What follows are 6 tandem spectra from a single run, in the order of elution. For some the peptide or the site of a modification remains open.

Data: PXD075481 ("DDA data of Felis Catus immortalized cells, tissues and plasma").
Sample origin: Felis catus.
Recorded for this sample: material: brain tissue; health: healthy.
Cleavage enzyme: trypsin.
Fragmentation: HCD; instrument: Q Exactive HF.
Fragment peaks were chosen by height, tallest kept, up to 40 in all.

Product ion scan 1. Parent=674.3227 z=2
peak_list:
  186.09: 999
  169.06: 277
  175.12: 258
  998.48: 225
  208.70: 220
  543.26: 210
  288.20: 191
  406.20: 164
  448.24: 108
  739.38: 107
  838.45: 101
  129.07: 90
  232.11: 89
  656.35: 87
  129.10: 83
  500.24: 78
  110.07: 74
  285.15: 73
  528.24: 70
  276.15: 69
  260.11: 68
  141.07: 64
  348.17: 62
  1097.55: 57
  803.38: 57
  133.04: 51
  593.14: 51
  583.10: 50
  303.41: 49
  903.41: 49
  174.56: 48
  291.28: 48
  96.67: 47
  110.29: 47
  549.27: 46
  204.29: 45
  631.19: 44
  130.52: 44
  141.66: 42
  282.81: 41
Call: unassigned

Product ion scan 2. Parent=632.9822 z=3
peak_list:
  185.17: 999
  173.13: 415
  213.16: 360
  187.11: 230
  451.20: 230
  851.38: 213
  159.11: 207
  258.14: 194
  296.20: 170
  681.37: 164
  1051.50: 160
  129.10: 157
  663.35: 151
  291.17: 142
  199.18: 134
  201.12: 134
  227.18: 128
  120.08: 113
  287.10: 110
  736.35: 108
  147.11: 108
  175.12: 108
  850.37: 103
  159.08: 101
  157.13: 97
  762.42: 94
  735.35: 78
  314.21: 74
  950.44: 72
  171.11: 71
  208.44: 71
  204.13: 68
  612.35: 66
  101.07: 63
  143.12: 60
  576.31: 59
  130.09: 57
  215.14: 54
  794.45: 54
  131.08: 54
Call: SAATSGAGSTTSGVVSGSLGSR (confidence 0.60)
Fragment assignments: 175.12 [y1+ +R], 576.31 [y6+], 663.35 [y7+ +S], 762.42 [y8+ +V], 159.08 [b2+ +SA], 131.08 [a2+]
Another precursor seems to contribute: VITVDGNIC(+57.02)SGK (2+), giving 147.11 [y1+], 204.13 [y2+], 213.16 [b2+], 291.17 [y3+], 314.21 [b3+], 451.20 [y4+], 735.35 [y7+], 850.37 [y8+]

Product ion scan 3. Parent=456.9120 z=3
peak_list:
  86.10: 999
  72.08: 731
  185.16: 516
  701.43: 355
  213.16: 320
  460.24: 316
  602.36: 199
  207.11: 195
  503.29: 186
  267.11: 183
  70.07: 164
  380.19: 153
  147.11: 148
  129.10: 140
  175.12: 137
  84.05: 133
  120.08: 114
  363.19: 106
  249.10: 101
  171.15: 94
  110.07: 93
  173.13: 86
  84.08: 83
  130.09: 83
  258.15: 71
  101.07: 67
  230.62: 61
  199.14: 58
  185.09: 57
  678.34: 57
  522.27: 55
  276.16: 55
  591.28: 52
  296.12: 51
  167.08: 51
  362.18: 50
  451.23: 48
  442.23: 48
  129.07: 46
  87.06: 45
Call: EHIAASVSIPSEK with an M+1 precursor (confidence 0.90)
Order not fixed by the main ion series: E1-H2, S6-I9
Fragment assignments: 147.11 [y1+ +K], 276.16 [y2+ +E], 363.19 [y3+ +S], 460.24 [y4+ +P], 230.62 [y4++], 267.11 [b2+ +EH], 380.19 [b3+ +I], 451.23 [b4+ +A], 522.27 [b5+ +A], 129.10 [y1-H2O+], 130.09 [y1-NH3+], 258.15 [y2-H2O+], 442.23 [y4-H2O+], 249.10 [b2-H2O+], 362.18 [b3-H2O+], 167.08 [internal PS-H2O], 185.09 [internal PS], 70.07 [P immonium], 72.08 [V immonium], 84.05 [E-H2O immonium], 84.08 [K-NH3 immonium], 86.10 [L/I immonium], 110.07 [H immonium]

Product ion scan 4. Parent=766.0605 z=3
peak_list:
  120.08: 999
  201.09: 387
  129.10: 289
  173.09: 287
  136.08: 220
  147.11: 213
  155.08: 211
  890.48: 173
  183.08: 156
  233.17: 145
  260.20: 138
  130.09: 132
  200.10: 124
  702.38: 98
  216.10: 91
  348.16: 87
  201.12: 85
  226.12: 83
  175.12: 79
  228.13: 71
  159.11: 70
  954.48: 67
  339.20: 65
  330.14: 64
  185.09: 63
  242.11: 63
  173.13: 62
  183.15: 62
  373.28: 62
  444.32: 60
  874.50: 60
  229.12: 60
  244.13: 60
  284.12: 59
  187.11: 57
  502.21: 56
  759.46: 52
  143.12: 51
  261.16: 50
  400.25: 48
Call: AQAQPIQLTDLYPGM(+15.99)TYTLR (confidence 0.60)
Fragment assignments: 175.12 [y1+ +R], 954.48 [y8+], 200.10 [b2+ +AQ], 890.48 [y8-CH4SO+], 183.08 [b2-NH3+], 136.08 [Y immonium]

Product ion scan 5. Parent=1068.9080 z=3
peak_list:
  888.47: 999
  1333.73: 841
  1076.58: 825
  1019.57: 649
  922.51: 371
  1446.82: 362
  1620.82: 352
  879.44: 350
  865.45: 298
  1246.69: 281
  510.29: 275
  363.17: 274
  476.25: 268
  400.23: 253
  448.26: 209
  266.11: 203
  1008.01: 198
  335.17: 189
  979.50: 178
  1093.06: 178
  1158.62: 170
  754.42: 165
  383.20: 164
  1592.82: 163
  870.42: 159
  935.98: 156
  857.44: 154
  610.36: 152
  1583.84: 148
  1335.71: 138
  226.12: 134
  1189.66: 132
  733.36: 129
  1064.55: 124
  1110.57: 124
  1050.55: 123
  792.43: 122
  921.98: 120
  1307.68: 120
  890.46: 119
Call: no confident match

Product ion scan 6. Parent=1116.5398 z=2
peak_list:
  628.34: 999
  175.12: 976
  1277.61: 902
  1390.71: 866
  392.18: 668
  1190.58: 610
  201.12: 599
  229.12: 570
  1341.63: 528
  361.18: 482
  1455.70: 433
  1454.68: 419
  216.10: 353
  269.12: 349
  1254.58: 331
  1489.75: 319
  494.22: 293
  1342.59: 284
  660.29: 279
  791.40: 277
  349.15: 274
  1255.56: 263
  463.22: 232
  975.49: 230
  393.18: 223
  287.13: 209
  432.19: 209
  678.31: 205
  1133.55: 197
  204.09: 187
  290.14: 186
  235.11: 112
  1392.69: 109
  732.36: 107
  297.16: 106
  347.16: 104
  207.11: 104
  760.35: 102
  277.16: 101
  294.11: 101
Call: not identified